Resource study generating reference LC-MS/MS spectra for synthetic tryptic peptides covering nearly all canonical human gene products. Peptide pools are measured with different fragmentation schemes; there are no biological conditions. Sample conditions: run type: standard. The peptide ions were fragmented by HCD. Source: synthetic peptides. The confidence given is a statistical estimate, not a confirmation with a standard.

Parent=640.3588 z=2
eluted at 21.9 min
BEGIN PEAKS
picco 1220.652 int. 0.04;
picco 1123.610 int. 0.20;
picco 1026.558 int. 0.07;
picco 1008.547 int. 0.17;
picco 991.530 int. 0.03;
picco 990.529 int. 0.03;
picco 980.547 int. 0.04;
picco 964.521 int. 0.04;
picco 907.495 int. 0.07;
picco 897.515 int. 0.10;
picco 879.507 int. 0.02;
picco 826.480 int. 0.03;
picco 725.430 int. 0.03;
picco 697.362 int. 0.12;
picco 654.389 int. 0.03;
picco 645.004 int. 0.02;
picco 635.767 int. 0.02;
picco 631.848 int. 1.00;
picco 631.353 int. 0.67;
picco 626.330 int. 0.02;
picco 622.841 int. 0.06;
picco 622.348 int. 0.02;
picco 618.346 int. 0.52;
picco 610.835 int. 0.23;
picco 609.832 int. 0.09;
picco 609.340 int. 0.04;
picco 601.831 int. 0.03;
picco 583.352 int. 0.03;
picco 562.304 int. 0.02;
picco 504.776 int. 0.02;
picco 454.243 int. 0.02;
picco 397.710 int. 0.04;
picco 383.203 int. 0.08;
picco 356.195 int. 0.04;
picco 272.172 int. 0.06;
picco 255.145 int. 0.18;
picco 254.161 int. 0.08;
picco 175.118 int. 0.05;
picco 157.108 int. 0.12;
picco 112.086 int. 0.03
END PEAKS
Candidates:
1. RPEATAAPLTPR: 99%
Mods: none
Molecular formula: C55H94N18O17
Calculated monoisotopic mass: 1278.7044 Da
Error: -1.1 ppm
Explained intensity: 76%
Neutral mass: 1278.703 Da
Residues whose order the peaks leave open: none
Identified fragments:
BEGIN PEAKS
picco 1220.652 int. 0.04 = none;
picco 1123.610 int. 0.20 = y11;
picco 1026.558 int. 0.07 = y10;
picco 1008.547 int. 0.17 = b10;
picco 991.530 int. 0.03 = b10-NH3;
picco 990.529 int. 0.03 = b10-H2O;
picco 980.547 int. 0.04 = a10;
picco 964.521 int. 0.04 = none;
picco 907.495 int. 0.07 = b9;
picco 897.515 int. 0.10 = y9;
picco 879.507 int. 0.02 = y9-H2O;
picco 826.480 int. 0.03 = y8;
picco 725.430 int. 0.03 = y7;
picco 697.362 int. 0.12 = b7;
picco 654.389 int. 0.03 = y6;
picco 645.004 int. 0.02 = none;
picco 635.767 int. 0.02 = none;
picco 631.848 int. 1.00 = p-NH3^2+;
picco 631.353 int. 0.67 = p-H2O^2+;
picco 626.330 int. 0.02 = b6;
picco 622.841 int. 0.06 = none;
picco 622.348 int. 0.02 = none;
picco 618.346 int. 0.52 = none;
picco 610.835 int. 0.23 = none;
picco 609.832 int. 0.09 = none;
picco 609.340 int. 0.04 = none;
picco 601.831 int. 0.03 = none;
picco 583.352 int. 0.03 = y5;
picco 562.304 int. 0.02 = y11^2+;
picco 504.776 int. 0.02 = b10^2+;
picco 454.243 int. 0.02 = b4;
picco 397.710 int. 0.04 = b8^2+;
picco 383.203 int. 0.08 = b3;
picco 356.195 int. 0.04 = y3-NH3;
picco 272.172 int. 0.06 = y2;
picco 255.145 int. 0.18 = y2-NH3;
picco 254.161 int. 0.08 = b2;
picco 175.118 int. 0.05 = y1;
picco 157.108 int. 0.12 = y1-H2O;
picco 112.086 int. 0.03 = imm(R-NH3)
END PEAKS